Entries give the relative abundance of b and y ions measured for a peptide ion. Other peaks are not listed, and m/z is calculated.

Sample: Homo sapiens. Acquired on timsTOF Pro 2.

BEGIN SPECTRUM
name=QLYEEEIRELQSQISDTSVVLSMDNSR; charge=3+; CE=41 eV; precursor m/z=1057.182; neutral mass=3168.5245
mz, I, Annotation
709.293, 100.0, y6
921.446, 53.6, y8
822.377, 51.1, y7
880.447, 37.3, b14^2
491.221, 26.0, y4
622.261, 24.5, y5
1125.050, 24.4, b19^2
1174.584, 24.0, b20^2
823.905, 23.3, b13^2
869.917, 22.6, y16^2
923.963, 21.5, b15^2
933.947, 19.2, y17^2
1020.514, 19.0, y9
1231.126, 18.7, b21^2
1032.000, 18.2, b17^2
531.267, 18.1, b8^2
1397.676, 18.0, b24^2
1107.546, 17.3, y10
376.194, 16.3, y3
1318.645, 15.7, y23^2
716.359, 15.1, b11^2
762.372, 14.8, y14^2
405.213, 14.6, b3
604.801, 14.3, y11^2
826.401, 13.3, y15^2
652.330, 13.1, b10^2
554.277, 12.5, y10^2
510.761, 12.1, y9^2
1061.526, 12.0, b8
1410.653, 11.7, y13
1383.167, 10.1, y24^2
1254.124, 10.0, y22^2
759.875, 9.2, b12^2
1133.061, 9.2, y20^2
792.341, 8.9, b6
1189.603, 8.9, y21^2
663.298, 8.8, b5
990.489, 8.6, y18^2
981.476, 8.5, b16^2
1274.642, 8.3, b22^2
1055.010, 8.0, y19^2
1454.698, 7.7, b25^2
705.830, 7.0, y13^2
1464.698, 6.1, y25^2
1303.653, 6.0, b10
1075.516, 5.8, b18^2
905.425, 5.6, b7
1523.737, 5.5, y14
1518.743, 4.9, b12
1646.802, 4.3, b13
595.788, 3.8, b9^2
1190.569, 3.6, b9
1208.594, 2.9, y11
1431.711, 2.5, b11
534.256, 2.4, b4
1323.621, 2.3, y12
END SPECTRUM

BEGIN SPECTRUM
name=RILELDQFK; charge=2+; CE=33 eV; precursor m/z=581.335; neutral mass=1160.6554
mz, I, Annotation
740.430, 100.0, b6
868.489, 24.3, b7
1015.557, 22.4, b8
537.267, 19.8, y4
294.181, 18.5, y2
625.403, 18.1, b5
512.319, 17.3, b4
1005.562, 14.8, y8
422.240, 14.6, y3
383.277, 12.6, b3
779.393, 12.6, y6
650.351, 6.4, y5
892.477, 4.3, y7
END SPECTRUM

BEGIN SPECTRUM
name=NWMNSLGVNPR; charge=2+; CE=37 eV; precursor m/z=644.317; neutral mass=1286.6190
mz, I, Annotation
987.504, 100.0, y9
542.305, 95.3, y5
856.464, 74.2, y8
655.389, 52.8, y6
742.421, 48.4, y7
301.130, 32.2, b2
546.213, 27.7, b4
432.170, 27.0, b3
386.215, 26.0, y3
1016.462, 20.2, b9
633.245, 17.8, b5
746.329, 16.4, b6
902.419, 14.3, b8
485.283, 12.9, y4
END SPECTRUM

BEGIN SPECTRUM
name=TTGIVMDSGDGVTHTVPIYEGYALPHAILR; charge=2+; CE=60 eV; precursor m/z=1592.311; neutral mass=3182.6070
mz, I, Annotation
819.520, 100.0, y7
1110.642, 90.6, y10
718.344, 84.9, b7
706.436, 73.6, y6
1234.562, 66.0, b13
203.103, 17.0, b2
1612.885, 17.0, y14
END SPECTRUM

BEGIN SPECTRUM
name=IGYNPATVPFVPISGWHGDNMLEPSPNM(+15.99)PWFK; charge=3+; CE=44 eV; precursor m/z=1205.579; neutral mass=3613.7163
mz, I, Annotation
816.425, 100.0, b8
1400.156, 49.7, y24^2
1184.083, 40.0, b22^2
1278.096, 30.3, y22^2
1060.546, 29.5, b10
1079.977, 28.6, y18^2
1159.615, 27.6, b11
1119.529, 26.2, y9
1228.562, 23.5, y21^2
717.357, 22.7, b7
958.427, 20.3, y16^2
1004.999, 18.7, b19^2
616.309, 18.1, b6
1248.604, 18.1, b23^2
577.313, 17.8, y4
334.176, 17.0, b3
294.181, 15.9, y2
448.219, 15.9, b4
838.392, 15.9, y6
1256.667, 14.9, b12
1584.260, 13.5, y28^2
1449.691, 13.2, y25^2
1500.215, 12.4, y26^2
1022.476, 11.1, y8
1248.572, 11.1, y10
545.272, 8.9, b5
1123.493, 5.9, y19^2
935.444, 3.0, y7
1456.783, 3.0, b14
END SPECTRUM

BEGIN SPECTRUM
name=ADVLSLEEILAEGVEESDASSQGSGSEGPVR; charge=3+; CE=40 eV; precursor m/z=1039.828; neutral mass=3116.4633
mz, I, Annotation
1017.946, 100.0, y21^2
917.906, 99.2, y19^2
1316.615, 96.7, y26^2
857.425, 76.7, b8
1083.593, 69.2, b10
1074.488, 60.8, y22^2
982.427, 60.0, y20^2
845.411, 54.2, y9
775.340, 48.3, y16^2
1195.551, 48.3, y24^2
1147.534, 47.5, y12
1283.673, 43.3, b12
701.358, 18.3, y7
END SPECTRUM

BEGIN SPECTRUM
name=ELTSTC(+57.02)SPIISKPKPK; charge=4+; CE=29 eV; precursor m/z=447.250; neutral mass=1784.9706
mz, I, Annotation
504.334, 100.0, y9^2
244.166, 66.1, y2
684.440, 66.1, y6
399.266, 65.4, y7^2
627.866, 61.1, y11^2
469.313, 57.4, y4
797.524, 53.7, y7
243.134, 50.6, b2
431.214, 46.9, b4
910.608, 45.7, y8
1007.661, 45.1, y9
1254.724, 41.4, y11
597.408, 40.1, y5
END SPECTRUM

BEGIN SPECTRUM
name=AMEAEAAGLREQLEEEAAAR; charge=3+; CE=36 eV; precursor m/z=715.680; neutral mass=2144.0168
mz, I, Annotation
736.379, 100.0, y13^2
332.127, 92.1, b3
807.416, 68.9, y15^2
388.230, 62.6, y4
871.937, 59.5, y16^2
907.456, 57.4, y17^2
771.897, 51.1, y14^2
651.326, 48.4, y11^2
674.281, 44.7, b7
971.977, 44.2, y18^2
203.085, 43.2, b2
646.315, 37.4, y6
517.273, 29.5, y5
775.358, 29.0, y7
629.298, 28.4, b12^2
603.244, 27.9, b6
1129.531, 26.8, b11
532.207, 26.3, b5
END SPECTRUM

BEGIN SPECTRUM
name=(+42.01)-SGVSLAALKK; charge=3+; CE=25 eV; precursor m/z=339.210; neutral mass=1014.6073
mz, I, Annotation
643.450, 100.0, y6
730.482, 84.8, y7
530.366, 72.8, y5
275.208, 64.1, y2
459.329, 43.5, y4
628.330, 28.3, b7
END SPECTRUM

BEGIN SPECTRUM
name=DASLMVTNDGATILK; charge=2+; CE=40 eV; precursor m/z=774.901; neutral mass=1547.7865
mz, I, Annotation
932.505, 100.0, y9
1031.573, 89.9, y10
1162.614, 43.4, y11
831.457, 38.0, y8
518.228, 37.5, b5
274.103, 33.8, b3
602.387, 28.4, y6
387.187, 17.0, b4
474.329, 15.0, y4
717.414, 14.7, y7
617.296, 12.2, b6
373.281, 10.7, y3
260.197, 10.1, y2
545.366, 9.9, y5
1075.472, 9.1, b11
947.414, 7.1, b9
718.344, 5.9, b7
1176.520, 5.8, b12
1275.698, 4.9, y12
1362.730, 4.5, y13
1004.435, 3.2, b10
832.387, 2.3, b8
END SPECTRUM

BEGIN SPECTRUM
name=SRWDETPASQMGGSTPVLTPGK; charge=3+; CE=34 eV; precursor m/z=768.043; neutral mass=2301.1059
mz, I, Annotation
775.337, 100.0, b6
711.440, 71.8, y7
579.762, 61.4, b10^2
674.289, 59.2, b5
645.283, 57.5, b11^2
1013.563, 50.7, y11
1030.459, 41.7, b9
1144.603, 40.3, y12
1001.470, 37.6, b19^2
515.733, 37.4, b9^2
812.488, 35.2, y8
1158.517, 34.5, b10
636.834, 34.0, y13^2
764.395, 32.5, y16^2
472.217, 30.6, b8^2
943.427, 29.9, b8
673.793, 29.4, b12^2
402.235, 28.6, y4
545.247, 27.0, b4
515.319, 24.0, y5
572.805, 24.0, y12^2
301.187, 23.3, y3
894.404, 21.9, b17^2
936.954, 21.9, y19^2
1049.997, 21.4, b20^2
1346.579, 20.6, b12
872.390, 20.4, b7
745.820, 20.1, b14^2
950.947, 20.1, b18^2
1289.558, 18.2, b11
1527.784, 18.2, y16
796.344, 17.7, b15^2
507.285, 17.5, y11^2
702.304, 17.0, b13^2
899.520, 16.5, y9
430.220, 16.0, b3
1359.694, 16.0, y14
956.541, 15.3, y10
1403.601, 15.3, b13
614.387, 9.7, y6
1490.633, 6.3, b14
1591.681, 4.4, b15
680.350, 2.4, y14^2
1272.662, 2.2, y13
END SPECTRUM

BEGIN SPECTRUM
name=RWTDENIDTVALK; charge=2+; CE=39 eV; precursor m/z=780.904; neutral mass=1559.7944
mz, I, Annotation
531.350, 100.0, y5
1414.696, 84.5, b12
430.302, 81.8, y4
1030.459, 75.4, b8
1230.575, 75.4, b10
331.234, 67.3, y3
1002.547, 66.4, y9
1404.701, 61.8, y12
759.461, 56.3, y7
1117.573, 56.3, y10
688.305, 55.5, b5
1301.612, 55.5, b11
646.377, 52.7, y6
915.432, 48.2, b7
1131.506, 45.5, b9
260.197, 44.6, y2
802.348, 39.1, b6
559.262, 35.4, b4
END SPECTRUM

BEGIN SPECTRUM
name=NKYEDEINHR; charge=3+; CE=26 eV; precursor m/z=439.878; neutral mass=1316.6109
mz, I, Annotation
602.291, 100.0, y9^2
783.374, 65.5, y6
213.614, 61.6, y3^2
538.244, 43.7, y8^2
334.677, 38.9, y5^2
390.164, 37.5, b6^2
1075.480, 36.7, y8
426.221, 32.7, y3
668.347, 32.7, y5
539.305, 32.3, y4
406.208, 30.1, b3
535.251, 30.1, b4
650.278, 28.4, b5
779.321, 26.2, b6
912.417, 20.1, y7
312.178, 18.8, y2
892.405, 13.1, b7
END SPECTRUM

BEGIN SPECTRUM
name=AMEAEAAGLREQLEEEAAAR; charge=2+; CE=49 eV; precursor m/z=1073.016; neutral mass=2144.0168
mz, I, Annotation
888.442, 100.0, y8
388.230, 84.6, y4
775.358, 69.1, y7
603.244, 39.0, b6
646.315, 34.6, y6
403.165, 6.6, b4
1471.750, 6.6, y13
END SPECTRUM